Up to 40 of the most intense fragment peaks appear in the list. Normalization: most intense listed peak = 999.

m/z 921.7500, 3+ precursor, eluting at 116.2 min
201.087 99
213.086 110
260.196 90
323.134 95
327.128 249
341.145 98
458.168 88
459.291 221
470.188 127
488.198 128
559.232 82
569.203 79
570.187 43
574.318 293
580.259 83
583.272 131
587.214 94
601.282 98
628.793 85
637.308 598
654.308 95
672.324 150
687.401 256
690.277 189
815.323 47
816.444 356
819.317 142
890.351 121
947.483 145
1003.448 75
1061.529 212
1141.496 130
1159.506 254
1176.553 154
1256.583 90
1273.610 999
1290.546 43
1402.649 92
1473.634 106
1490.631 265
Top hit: ETQELAKDEDMAEPDNMEIDAQIK, 0.99
Modified residues: none
Formula: C113H183N29O47S2
Theoretical neutral mass: 2762.2263 Da
Matched intensity: 86%
Residues whose order the peaks leave open: E1-E4, K7-D10, A21-Q22, I23-K24
Marked peaks:
201.087 99 internal AE
213.086 110 b2-H2O
260.196 90 y2
323.134 95 n/a
327.128 249 internal PDN
341.145 98 b3-H2O
458.168 88 internal PDNM
459.291 221 y4
470.188 127 b4-H2O
488.198 128 b4
559.232 82 n/a
569.203 79 n/a
570.187 43 n/a
574.318 293 y5
580.259 83 b10^2
583.272 131 b5-H2O
587.214 94 internal PDNME
601.282 98 b5
628.793 85 y11-NH3^2
637.308 598 y11^2
654.308 95 b6-H2O
672.324 150 b6
687.401 256 y6
690.277 189 n/a
815.323 47 n/a
816.444 356 y7
819.317 142 n/a
890.351 121 n/a
947.483 145 y8
1003.448 75 n/a
1061.529 212 y9
1141.496 130 b10-H2O
1159.506 254 b10
1176.553 154 y10
1256.583 90 y11-NH3
1273.610 999 y11
1290.546 43 b11
1402.649 92 y12
1473.634 106 n/a
1490.631 265 b13

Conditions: In terms of species, the sample is from Arabidopsis thaliana. The protease used was trypsin. Note that the data were acquired on Q Exactive with HCD fragmentation.